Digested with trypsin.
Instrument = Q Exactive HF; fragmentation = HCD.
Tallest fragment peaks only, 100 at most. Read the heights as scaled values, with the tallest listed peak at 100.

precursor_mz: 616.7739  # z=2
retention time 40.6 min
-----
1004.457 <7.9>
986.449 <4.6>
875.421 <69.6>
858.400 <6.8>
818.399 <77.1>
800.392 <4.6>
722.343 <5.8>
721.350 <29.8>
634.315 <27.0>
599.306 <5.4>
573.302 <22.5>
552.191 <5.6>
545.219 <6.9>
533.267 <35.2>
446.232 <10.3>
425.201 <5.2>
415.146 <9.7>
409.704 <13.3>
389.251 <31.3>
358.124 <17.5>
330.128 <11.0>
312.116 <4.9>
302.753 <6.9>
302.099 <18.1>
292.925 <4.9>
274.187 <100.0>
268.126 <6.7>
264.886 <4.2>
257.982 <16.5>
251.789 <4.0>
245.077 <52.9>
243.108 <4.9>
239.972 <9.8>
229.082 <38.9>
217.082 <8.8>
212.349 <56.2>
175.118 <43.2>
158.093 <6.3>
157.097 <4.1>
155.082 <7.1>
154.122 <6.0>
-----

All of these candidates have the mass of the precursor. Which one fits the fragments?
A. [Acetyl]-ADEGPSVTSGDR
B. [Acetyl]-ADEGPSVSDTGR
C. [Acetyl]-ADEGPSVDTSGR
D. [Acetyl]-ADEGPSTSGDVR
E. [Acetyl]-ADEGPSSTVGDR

D, sequence [Acetyl]-ADEGPSTSGDVR.

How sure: 99%
Annotation: 175.118 -> y1 +R, 274.187 -> y2 +V, 446.232 -> y4 +GD, 533.267 -> y5 +S, 634.315 -> y6 +T, 721.350 -> y7 +S, 818.399 -> y8 +P, 409.704 -> y8++, 875.421 -> y9 +G, 1004.457 -> y10 +E, 229.082 -> b2 +[Acetyl]-AD, 358.124 -> b3 +E, 415.146 -> b4 +G, 158.093 -> y1-NH3, 800.392 -> y8-H2O, 858.400 -> y9-NH3, 986.449 -> y10-H2O, 330.128 -> a3, 155.082 -> int. GP, 217.082 -> int. DE-CO, 245.077 -> int. DE, 302.099 -> int. DEG, 545.219 -> int. PSTSGD